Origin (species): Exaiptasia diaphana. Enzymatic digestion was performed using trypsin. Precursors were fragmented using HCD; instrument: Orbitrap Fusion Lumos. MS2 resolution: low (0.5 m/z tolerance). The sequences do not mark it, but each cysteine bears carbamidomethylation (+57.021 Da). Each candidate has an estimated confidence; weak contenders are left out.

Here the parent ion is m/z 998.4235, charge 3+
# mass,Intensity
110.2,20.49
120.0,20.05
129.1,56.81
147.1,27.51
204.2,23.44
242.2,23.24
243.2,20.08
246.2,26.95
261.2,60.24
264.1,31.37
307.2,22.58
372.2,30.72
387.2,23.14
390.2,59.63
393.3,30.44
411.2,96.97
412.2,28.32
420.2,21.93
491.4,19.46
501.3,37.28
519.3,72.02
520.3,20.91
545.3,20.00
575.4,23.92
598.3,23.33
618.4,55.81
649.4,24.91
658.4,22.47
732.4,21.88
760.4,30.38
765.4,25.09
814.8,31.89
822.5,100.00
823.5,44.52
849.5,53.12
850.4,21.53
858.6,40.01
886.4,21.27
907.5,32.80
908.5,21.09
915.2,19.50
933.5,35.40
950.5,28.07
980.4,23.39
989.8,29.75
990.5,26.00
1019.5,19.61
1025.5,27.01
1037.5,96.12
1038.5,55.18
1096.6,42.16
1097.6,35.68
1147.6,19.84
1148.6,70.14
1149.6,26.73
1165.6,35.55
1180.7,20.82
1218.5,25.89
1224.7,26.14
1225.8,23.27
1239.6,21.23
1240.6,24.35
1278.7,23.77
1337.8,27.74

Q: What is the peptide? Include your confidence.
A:
1. SWHPDHFTCAGCGDSLQSQGFVEEGGK [99%]

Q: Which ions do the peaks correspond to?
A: [(822.5, "y8"), (411.2, "b3"), (1037.5, "y10"), (519.3, "y5"), (1148.6, "y11-17"), (261.2, "y3"), (390.2, "y4"), (129.1, "y1-18"), (618.4, "y6"), (1038.5, "y10 isotope"), (849.5, "y16^2"), (823.5, "y8 isotope"), (858.6, "b15^2"), (501.3, "y5-18"), (1165.6, "y11"), (933.5, "y9-17"), (907.5, "b7 or y25^3"), (814.8, "b14^2"), (393.3, "b3-18"), (760.4, "b6"), (412.2, "b3 isotope"), (950.5, "y9"), (147.1, "y1"), (246.2, "a2"), (1149.6, "y11-17 isotope"), (990.5, "b8-18"), (765.4, "y7"), (1278.7, "y12"), (204.2, "y2"), (1239.6, "b10"), (520.3, "y5 isotope"), (110.2, "imm H"), (120.0, "imm F"), (1147.6, "y11-18"), (1019.5, "y10-18"), (915.2, "b16^2")]

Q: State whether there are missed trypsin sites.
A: Zero.

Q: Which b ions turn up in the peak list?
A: b3, b6, b10, b14, b15 and b16.

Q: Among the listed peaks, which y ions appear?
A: y1, y2, y3, y4, y5, y6, y7, y8, y9, y10, y11, y12 and y16.